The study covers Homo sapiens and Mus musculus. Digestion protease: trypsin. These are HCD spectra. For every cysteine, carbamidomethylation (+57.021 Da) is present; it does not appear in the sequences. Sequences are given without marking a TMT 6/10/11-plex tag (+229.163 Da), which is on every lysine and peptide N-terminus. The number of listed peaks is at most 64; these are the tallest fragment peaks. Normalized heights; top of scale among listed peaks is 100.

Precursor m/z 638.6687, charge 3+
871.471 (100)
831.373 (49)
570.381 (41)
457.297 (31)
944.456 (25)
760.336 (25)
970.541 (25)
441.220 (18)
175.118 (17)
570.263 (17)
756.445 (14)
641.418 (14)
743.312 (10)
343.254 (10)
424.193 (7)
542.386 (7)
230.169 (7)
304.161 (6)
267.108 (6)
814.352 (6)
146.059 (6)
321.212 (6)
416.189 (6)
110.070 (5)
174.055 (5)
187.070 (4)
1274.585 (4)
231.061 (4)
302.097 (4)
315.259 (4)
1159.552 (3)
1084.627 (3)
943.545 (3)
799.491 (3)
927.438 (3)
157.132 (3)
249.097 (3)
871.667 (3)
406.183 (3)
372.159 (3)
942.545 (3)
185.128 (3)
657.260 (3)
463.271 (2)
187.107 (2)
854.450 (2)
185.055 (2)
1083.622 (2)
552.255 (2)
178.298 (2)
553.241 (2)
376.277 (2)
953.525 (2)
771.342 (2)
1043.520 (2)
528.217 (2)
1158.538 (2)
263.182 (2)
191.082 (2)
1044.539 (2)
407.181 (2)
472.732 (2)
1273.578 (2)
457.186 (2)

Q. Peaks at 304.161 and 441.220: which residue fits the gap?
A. Gap 137.059: histidine (H), residue mass 137.059.

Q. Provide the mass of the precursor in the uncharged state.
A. 1912.984 Da, calculated as (m/z − 1.00728) × 3.

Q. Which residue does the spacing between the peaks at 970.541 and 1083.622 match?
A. The gap comes to 113.081. The residue that fits is leucine or isoleucine (L/I), residue mass 113.084.

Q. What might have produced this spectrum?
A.
  INLADDVLAW[+3.9949]EHER, fairly high

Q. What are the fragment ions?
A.
175.12	y1 +R
304.16	y2 +E
441.22	y3 +H
570.26	y4 +E
760.34	y5 +W[+3.9949]
831.37	y6 +A
416.19	y6++
944.46	y7 +L
472.73	y7++
1043.52	y8 +V
1273.58	y10 +DD
343.25	b1 +I
457.30	b2 +N
570.38	b3 +L
641.42	b4 +A
756.45	b5 +D
871.47	b6 +D
970.54	b7 +V
1083.62	b8 +L
424.19	y3-NH3
552.26	y4-H2O
553.24	y4-NH3
743.31	y5-NH3
372.16	y5-NH3++
814.35	y6-NH3
407.18	y6-H2O++
927.44	y7-NH3
854.45	b6-NH3
315.26	a1
542.39	a3
942.55	a7
157.13	internal LA-CO
185.13	internal LA
187.07	internal AD
231.06	internal DD
249.10	internal EH-H2O
267.11	internal EH
302.10	internal ADD
528.22	internal AW[+3.9949]EH
110.07	immonium H
230.17	cleaved tag

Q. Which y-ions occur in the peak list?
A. y1, y2, y3, y4, y5, y6, y7, y8 and y10.